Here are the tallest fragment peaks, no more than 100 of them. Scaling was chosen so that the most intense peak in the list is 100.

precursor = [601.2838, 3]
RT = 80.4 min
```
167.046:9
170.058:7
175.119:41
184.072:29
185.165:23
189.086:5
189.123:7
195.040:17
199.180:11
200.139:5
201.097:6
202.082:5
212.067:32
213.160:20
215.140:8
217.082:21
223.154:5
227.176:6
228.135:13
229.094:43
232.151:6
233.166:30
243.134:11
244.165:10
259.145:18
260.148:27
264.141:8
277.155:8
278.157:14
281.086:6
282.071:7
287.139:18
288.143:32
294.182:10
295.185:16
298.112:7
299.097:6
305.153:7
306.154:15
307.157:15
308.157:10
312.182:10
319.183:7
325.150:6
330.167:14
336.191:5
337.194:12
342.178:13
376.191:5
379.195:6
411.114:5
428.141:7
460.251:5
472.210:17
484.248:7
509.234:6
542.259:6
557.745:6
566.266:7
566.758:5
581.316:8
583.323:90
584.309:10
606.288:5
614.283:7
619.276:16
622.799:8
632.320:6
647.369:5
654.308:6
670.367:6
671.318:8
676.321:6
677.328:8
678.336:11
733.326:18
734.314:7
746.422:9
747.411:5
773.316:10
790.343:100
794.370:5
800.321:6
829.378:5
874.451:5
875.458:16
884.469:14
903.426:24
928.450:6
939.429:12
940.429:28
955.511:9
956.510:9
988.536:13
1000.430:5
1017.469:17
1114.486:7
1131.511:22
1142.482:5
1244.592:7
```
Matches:
1. NNSELLNNLGNFC[Carbamidomethyl]HR: very strong, 99%
Modifications: carbamidomethylation on C13 | Molecular formula: C74H116N26O25S | Calculated monoisotopic mass: 1800.8326 Da | Bonds covered: 11 of 14 | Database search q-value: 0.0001 | Measured neutral mass: 1800.830 Da | Residues the ladder does not order: S3-L5
Peak labels:
175.119: y1
201.097: a2
212.067: b2-NH3
229.094: b2
298.112: b3-H2O
299.097: b3-NH3
312.182: y2
330.167: int SEL
342.178: int LNN
428.141: b4-NH3
472.210: y3
509.234: y8 2+
557.745: y9-NH3 2+
566.266: y9 2+
614.283: y10-NH3 2+
619.276: y4
622.799: y10 2+
654.308: b6-NH3
733.326: y5
773.316: y6-NH3
790.343: y6
903.426: y7
1000.430: y8-NH3
1017.469: y8
1114.486: y9-NH3
1131.511: y9
1244.592: y10

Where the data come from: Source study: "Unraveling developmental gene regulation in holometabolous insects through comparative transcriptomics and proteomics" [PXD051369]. Sample organism: Bombyx mori. Recorded for this sample: material: whole animal; time: egg, freshly laid (white); stage: egg. The digesting enzyme was trypsin. Data were collected with HCD fragmentation on Orbitrap Exploris 480.